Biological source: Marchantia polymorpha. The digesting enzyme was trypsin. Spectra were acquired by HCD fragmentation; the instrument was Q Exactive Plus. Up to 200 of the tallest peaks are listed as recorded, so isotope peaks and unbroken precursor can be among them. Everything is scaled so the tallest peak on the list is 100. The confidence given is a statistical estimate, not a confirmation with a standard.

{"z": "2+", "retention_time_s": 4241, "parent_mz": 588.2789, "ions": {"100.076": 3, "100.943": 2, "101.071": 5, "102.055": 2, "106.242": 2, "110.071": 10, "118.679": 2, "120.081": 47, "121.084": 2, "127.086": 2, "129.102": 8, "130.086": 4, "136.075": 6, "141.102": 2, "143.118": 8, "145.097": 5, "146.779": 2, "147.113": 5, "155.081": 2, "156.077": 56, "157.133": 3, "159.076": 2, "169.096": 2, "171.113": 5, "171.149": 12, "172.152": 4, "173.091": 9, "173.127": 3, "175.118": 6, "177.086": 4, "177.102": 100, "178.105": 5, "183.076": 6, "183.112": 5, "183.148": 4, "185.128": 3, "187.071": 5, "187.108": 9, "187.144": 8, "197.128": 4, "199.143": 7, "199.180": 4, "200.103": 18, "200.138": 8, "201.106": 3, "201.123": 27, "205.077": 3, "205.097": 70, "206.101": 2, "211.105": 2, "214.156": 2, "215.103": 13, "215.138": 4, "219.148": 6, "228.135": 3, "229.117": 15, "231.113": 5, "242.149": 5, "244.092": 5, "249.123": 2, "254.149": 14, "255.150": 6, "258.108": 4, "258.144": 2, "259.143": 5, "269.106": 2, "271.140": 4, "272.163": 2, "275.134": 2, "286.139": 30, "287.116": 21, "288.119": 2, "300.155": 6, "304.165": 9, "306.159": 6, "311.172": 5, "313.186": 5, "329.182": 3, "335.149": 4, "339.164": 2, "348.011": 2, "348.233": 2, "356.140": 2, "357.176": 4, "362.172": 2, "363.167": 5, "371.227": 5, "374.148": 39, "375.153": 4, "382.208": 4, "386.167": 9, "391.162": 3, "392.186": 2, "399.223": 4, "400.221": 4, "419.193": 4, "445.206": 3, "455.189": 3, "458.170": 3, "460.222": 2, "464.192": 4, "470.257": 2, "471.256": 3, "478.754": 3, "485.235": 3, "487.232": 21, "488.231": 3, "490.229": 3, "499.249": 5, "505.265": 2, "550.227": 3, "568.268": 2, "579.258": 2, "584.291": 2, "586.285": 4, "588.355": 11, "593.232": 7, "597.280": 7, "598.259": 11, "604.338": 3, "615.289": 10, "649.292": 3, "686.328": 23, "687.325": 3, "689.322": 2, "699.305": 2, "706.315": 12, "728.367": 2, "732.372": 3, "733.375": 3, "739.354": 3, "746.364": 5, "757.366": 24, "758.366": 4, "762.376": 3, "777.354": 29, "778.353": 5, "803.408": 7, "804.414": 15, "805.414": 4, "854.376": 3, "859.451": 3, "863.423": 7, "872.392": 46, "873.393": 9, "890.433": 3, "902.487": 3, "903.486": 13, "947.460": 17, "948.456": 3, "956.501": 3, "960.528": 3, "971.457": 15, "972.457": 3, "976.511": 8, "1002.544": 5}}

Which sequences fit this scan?
GFVDAAQISMH 99%

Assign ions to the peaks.
101.071 immonium Q, 110.071 immonium H, 120.081 immonium F, 121.084 immonium F iso1, 156.077 y1, 159.076 internal-DA-CO, 173.127 internal-IS-CO, 177.102 a2, 178.105 a2 iso1, 183.112 internal-IS-H2O, 187.071 internal-DA, 187.108 internal-VD-CO, 200.103 internal-AQ, 201.106 internal-AQ iso1, 201.123 internal-IS, 205.097 b2, 206.101 b2 iso1, 214.156 internal-QI-CO, 215.103 internal-VD, 242.149 internal-QI, 258.108 internal-DAA, 269.106 y2-H2O, 271.140 internal-AAQ, 286.139 internal-VDA, 287.116 y2, 288.119 y2 iso1, 304.165 b3, 311.172 internal-QIS-H2O, 313.186 internal-AQI, 329.182 internal-QIS, 356.140 y3-H2O, 357.176 internal-VDAA, 362.172 internal-FVD, 374.148 y3, 375.153 y3 iso1, 386.167 internal-DAAQ, 400.221 internal-AQIS, 419.193 b4, 460.222 internal-QISM, 487.232 y4, 488.231 y4 iso1, 490.229 b5, 597.280 y5-H2O, 598.259 y5-NH3, 615.289 y5, 686.328 y6, 687.325 y6 iso1, 689.322 b7, 739.354 y7-H2O, 757.366 y7, 758.366 y7 iso1, 854.376 y8-H2O, 872.392 y8, 873.393 y8 iso1, 971.457 y9, 972.457 y9 iso1

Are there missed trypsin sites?
It has none.

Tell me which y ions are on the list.
y1, y2, y3, y4, y5, y6, y7, y8 and y9.